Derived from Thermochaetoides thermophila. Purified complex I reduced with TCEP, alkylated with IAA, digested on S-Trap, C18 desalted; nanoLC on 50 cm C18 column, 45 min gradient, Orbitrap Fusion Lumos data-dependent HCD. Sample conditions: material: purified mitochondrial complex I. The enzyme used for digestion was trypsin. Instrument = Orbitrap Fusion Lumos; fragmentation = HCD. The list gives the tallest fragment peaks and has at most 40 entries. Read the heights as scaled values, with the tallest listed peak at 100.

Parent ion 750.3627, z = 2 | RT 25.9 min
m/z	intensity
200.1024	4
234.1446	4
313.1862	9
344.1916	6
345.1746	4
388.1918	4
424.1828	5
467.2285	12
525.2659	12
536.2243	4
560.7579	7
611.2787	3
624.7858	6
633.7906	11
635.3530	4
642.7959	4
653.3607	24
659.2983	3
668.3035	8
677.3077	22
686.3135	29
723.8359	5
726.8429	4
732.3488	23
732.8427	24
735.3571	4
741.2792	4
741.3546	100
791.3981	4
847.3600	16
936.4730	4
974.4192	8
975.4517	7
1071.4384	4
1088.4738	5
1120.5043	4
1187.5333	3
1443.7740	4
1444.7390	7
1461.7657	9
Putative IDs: {"QALVNPADKYQSK with a calcium ion in place of two protons (+37.947 Da) (unlocalised)": "strong, 90%"}
Protein: NADH-ubiquinone oxidoreductase 30.4 kDa subunit-like protein (CTHT_0043400, G0S8U1)
Location: 67-79
Organism: Chaetomium thermophilum
Fragment ions: 200.1024: b2; 234.1446: y2; 313.1862: b3; 344.1916: y3-18; 345.1746: y3-17; 525.2659: y4; 536.2243: y9-17^2; 560.7579: b10-18^2; 624.7858: b11-18^2; 633.7906: b11^2; 635.3530: y5-18; 653.3607: y5; 668.3035: b12-18^2; 677.3077: b12^2; 741.3546: prec-18^2; 847.3600: b8; 974.4192: y8; 975.4517: b9; 1071.4384: y9-17; 1088.4738: y9; 1120.5043: b10-18; 1187.5333: y10